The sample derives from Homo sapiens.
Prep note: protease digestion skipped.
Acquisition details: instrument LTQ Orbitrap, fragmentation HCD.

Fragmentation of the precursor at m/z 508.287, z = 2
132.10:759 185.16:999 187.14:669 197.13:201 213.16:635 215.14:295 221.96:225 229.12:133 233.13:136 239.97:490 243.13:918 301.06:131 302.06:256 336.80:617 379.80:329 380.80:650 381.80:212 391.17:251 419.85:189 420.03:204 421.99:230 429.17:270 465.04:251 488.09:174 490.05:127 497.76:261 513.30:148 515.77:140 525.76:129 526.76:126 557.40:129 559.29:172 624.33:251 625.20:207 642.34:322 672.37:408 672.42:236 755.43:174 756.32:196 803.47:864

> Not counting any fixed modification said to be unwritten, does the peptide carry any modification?
No modification to report.

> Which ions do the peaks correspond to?
132.10 (y1+ +L) | 215.14 (b2+ +TL) | 513.30 (b5+ +QGL) | 642.34 (b6+ +E) | 755.43 (b7+ +I) | 243.13 (y2-H2O+) | 197.13 (b2-H2O+) | 624.33 (b6-H2O+) | 187.14 (a2+)

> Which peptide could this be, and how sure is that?
TLQGLEIEL - confident

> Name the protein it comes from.
Keratin, type I cytoskeletal 19 (KRT19, P08727), residues 302 to 310 (other genes whose proteins hold it: 1).